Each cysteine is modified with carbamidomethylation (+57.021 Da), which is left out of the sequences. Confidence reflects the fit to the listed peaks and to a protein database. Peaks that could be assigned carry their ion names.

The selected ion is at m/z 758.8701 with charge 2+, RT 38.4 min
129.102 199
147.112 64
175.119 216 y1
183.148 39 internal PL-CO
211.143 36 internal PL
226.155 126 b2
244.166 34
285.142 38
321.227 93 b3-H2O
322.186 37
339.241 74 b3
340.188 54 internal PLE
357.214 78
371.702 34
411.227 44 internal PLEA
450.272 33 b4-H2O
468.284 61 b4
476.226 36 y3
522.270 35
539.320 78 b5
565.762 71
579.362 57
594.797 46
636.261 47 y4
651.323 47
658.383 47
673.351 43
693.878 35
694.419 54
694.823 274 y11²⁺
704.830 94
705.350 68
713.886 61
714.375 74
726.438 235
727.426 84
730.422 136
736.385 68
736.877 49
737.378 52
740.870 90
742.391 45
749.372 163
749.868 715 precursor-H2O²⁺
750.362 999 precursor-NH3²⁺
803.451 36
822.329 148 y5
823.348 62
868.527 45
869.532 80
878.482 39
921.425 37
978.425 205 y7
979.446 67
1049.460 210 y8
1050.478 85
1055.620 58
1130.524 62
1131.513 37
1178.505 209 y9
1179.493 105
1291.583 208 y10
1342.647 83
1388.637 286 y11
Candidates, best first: {"KPLEAGVWCWDR": "99%"}
Mods: only the fixed ones
Elemental formula: C69H101N19O18S
Calculated mass: 1515.7293 Da
Precursor mass error: -2.4 ppm
Intensity explained: 59%
Stretches of unproven order: G6-V7, W10-D11

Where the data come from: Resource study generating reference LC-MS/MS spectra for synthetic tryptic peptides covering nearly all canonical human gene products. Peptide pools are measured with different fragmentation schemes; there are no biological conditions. The sample: run type: standard. The fragmentation method was HCD. The sample consists of synthetic peptides.